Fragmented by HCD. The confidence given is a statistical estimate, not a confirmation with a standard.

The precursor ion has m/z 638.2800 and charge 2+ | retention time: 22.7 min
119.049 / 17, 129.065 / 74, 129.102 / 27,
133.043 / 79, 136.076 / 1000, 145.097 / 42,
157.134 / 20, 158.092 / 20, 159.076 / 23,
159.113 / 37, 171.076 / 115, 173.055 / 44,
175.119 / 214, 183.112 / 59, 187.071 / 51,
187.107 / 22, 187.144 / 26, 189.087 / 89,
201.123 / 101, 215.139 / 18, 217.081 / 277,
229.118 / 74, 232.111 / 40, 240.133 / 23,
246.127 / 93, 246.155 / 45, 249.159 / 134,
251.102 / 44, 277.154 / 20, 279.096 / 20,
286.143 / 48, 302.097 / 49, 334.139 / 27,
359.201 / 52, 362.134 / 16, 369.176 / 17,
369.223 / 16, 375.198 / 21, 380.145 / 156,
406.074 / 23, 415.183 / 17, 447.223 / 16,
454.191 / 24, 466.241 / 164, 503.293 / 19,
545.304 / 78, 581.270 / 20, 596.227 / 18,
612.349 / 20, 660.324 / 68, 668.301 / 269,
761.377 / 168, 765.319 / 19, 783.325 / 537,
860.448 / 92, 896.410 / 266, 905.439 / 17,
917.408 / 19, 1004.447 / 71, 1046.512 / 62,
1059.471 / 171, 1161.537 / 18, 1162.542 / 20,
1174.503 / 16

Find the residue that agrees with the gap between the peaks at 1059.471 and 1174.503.
The distance between the peaks is 115.032, which fits the residue mass of aspartate (D), 115.027.

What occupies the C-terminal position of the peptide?
Arginine, i.e. R.

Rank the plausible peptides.
TDYLDSDYQR, confident

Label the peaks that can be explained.
* 136.076 = Y immonium
* 783.325 = y6
* 217.081 = b2
* 668.301 = y5
* 896.410 = y7
* 175.119 = y1
* 1059.471 = y8
* 466.241 = y3
* 380.145 = b3
* 249.159 = internal-YL-CO
* 201.123 = internal-LD-CO
* 189.087 = a2
* 229.118 = internal-LD
* 251.102 = internal-DY-CO
* 279.096 = internal-DY
* 158.092 = y1-NH3
* 277.154 = internal-YL
* 581.270 = y4
* 765.319 = y6-H2O
* 362.134 = b3-H2O
* 1174.503 = y9

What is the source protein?
Endonuclease domain-containing 1 protein (ENDOD1, O94919), residues 132 to 141.